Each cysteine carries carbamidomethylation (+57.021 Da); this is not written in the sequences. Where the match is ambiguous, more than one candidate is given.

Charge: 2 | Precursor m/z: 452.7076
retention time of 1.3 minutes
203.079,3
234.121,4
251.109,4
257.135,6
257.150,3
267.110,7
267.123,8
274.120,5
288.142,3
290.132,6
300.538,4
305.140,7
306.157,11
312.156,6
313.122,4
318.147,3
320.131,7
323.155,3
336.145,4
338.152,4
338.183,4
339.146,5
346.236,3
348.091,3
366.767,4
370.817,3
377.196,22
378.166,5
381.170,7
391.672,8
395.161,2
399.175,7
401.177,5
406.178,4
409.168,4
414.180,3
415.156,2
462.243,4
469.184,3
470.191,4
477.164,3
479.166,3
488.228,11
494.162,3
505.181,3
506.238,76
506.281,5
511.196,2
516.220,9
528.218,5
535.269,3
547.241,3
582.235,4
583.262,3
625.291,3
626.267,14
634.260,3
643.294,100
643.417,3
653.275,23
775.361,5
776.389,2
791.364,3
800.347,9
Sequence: NFHEAMR, probability 95%
Mods: none
Precursor mass error: -1.6 ppm
Intensity explained: 53%
Cleavages seen: 4 of 6
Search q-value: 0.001
Observed mass: 903.401 Da
Order not fixed by the main ion series: N1-F2, M6-R7
Identified fragments: [(234.121, "a2"), (267.110, "internal HE"), (306.157, "y2"), (377.196, "y3"), (399.175, "b3"), (469.184, "internal HEAM"), (488.228, "y4-H2O"), (506.238, "y4"), (511.196, "b4-NH3"), (528.218, "b4"), (625.291, "y5-H2O"), (626.267, "y5-NH3"), (643.294, "y5")]

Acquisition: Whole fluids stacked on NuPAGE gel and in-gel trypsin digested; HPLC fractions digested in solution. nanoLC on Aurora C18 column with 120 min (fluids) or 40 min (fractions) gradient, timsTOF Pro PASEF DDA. Peptides were generated by digestion with trypsin. The experiment used timsTOF Pro as its mass spectrometer.